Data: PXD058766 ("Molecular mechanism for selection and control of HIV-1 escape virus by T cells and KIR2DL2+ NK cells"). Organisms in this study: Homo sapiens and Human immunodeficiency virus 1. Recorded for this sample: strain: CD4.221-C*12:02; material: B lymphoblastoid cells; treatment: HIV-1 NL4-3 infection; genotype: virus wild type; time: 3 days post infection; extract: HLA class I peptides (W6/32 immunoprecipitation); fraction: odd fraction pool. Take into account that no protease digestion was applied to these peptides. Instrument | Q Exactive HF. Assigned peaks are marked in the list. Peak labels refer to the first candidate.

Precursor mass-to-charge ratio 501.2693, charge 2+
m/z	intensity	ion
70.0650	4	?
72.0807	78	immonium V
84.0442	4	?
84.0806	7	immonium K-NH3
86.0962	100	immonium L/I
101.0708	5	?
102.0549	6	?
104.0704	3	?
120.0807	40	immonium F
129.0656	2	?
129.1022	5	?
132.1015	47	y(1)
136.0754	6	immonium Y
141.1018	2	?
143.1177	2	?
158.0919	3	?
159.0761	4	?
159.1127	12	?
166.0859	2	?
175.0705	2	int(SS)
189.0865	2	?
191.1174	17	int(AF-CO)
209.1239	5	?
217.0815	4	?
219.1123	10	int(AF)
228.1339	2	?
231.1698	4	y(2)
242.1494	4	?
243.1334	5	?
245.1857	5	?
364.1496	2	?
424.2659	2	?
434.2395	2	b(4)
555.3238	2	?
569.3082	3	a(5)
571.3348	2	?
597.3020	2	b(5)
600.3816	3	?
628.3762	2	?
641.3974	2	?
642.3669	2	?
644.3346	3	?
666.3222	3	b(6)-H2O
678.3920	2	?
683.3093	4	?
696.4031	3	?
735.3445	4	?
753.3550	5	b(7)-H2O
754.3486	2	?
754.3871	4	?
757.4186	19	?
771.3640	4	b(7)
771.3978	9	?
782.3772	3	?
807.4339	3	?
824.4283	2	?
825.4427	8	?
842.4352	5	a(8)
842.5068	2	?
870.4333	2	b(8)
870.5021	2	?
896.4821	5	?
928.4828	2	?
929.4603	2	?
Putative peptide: KAFSYSSVL
Match probability: 98%
Alternatives: nothing close
Formula: C47H72N10O14; Monoisotopic mass: 1000.5229 Da; Error: +1.1 ppm; Matched intensity: 65%; Cleavages seen: 4 of 8; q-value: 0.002; Order not shown by the fragments: K1-S4